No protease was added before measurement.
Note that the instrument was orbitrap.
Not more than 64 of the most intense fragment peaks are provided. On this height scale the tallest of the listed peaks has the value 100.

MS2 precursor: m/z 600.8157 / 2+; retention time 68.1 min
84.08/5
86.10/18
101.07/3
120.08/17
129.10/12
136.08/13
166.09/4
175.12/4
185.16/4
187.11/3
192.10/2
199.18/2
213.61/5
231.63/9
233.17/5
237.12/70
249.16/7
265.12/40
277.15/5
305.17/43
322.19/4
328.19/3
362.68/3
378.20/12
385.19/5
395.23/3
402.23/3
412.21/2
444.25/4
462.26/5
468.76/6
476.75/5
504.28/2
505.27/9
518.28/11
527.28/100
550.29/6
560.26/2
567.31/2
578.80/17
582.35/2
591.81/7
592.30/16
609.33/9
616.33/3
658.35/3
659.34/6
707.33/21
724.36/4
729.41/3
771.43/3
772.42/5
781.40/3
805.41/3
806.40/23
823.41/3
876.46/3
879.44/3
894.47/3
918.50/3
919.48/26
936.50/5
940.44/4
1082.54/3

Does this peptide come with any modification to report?
Nope.

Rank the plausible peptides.
TYLVDMRRF (0.99)

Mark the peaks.
166.09 [y1] | 322.19 [y2] | 609.33 [y4] | 305.17 [y4^2+] | 724.36 [y5] | 362.68 [y5^2+] | 823.41 [y6] | 412.21 [y6^2+] | 936.50 [y7] | 468.76 [y7^2+] | 550.29 [y8^2+] | 265.12 [b2] | 378.20 [b3] | 592.30 [b5] | 879.44 [b7] | 518.28 [b8^2+] | 707.33 [y5-NH3] | 805.41 [y6-H2O] | 806.40 [y6-NH3] | 918.50 [y7-H2O] | 919.48 [y7-NH3] | 1082.54 [y8-NH3] | 237.12 [a2] | 591.81 [p-H2O^2+] | 249.16 [internal YL-CO] | 277.15 [internal YL] | 328.19 [internal LVD] | 444.25 [internal MRR] | 86.10 [imm. L/I] | 120.08 [imm. F] | 136.08 [imm. Y]

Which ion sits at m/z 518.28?
Ion b8^2+ is the peak at m/z 518.28: the first 8 residues (TYLVDMRR), charge 2+.

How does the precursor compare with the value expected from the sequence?
theoretical_mz=600.8133; error=+3.9 ppm.

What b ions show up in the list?
b2, b3, b5, b7 and b8.

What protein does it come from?
Frizzled-7 (FZD7, O75084), residues 274 to 282 (not unique: other genes encoding it, 1).